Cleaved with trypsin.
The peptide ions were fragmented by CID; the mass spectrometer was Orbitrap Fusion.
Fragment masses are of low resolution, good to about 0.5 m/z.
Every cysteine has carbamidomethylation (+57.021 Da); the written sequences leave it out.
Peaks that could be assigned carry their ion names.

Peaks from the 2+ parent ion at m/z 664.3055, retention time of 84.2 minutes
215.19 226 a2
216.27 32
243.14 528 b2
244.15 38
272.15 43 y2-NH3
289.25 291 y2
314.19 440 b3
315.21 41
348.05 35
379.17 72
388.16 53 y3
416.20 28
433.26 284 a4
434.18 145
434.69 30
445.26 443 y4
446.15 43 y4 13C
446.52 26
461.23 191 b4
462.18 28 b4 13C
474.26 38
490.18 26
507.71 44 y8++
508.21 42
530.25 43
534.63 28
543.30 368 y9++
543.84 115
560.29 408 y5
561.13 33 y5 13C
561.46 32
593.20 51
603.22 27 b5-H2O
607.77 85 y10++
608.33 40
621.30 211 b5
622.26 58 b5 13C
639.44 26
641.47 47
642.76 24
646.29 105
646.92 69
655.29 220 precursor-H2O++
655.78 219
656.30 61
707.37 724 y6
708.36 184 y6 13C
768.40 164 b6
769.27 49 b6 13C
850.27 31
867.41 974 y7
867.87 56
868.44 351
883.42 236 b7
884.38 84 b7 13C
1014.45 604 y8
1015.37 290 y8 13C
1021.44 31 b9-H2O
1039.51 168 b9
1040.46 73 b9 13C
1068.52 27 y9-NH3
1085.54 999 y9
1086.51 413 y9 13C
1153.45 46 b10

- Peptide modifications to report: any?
  Modifications to report: none.

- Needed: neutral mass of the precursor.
  Result 1326.596 Da; calc: (m/z − 1.00728) × 2.

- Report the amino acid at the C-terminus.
  R (arginine).

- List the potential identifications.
    LEAFCFDGVNR: secure

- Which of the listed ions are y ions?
  y2, y3, y4, y5, y6, y7, y8, y9 and y10.

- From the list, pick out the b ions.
  b2, b3, b4, b5, b6, b7, b9 and b10.

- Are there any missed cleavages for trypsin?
  No.